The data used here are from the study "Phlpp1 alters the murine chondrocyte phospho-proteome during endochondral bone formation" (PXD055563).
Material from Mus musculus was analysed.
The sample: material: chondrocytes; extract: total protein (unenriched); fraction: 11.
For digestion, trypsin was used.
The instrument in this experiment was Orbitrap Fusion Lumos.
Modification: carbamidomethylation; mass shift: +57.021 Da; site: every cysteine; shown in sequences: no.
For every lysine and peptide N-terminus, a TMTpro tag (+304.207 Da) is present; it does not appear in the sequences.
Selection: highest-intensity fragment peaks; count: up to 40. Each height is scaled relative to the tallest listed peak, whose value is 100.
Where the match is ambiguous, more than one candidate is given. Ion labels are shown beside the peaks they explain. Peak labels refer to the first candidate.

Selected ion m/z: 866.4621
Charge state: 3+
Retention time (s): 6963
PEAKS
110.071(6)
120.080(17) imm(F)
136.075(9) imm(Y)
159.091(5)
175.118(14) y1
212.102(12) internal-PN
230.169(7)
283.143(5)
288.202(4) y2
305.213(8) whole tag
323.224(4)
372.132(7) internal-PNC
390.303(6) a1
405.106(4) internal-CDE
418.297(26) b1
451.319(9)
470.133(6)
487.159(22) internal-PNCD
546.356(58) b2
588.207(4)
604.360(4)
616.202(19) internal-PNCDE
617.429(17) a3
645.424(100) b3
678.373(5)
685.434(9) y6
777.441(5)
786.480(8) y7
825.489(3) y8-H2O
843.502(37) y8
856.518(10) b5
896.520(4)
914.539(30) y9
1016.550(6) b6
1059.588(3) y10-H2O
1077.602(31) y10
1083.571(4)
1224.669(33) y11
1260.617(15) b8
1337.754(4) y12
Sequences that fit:
#1 IQVPNCDEIFYAGTGNLLLR: very strong
Modified residues: only the fixed ones; Theoretical neutral mass: 2596.3644 Da; Error: +0.0 ppm; Bond coverage: 14 of 19; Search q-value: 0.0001; Protein match: Coatomer subunit alpha (Copa, Q8CIE6); Residues: 448-467; Taxon: Mus musculus; Stretches of unproven order: P4-N5, D7-E8, G15-L18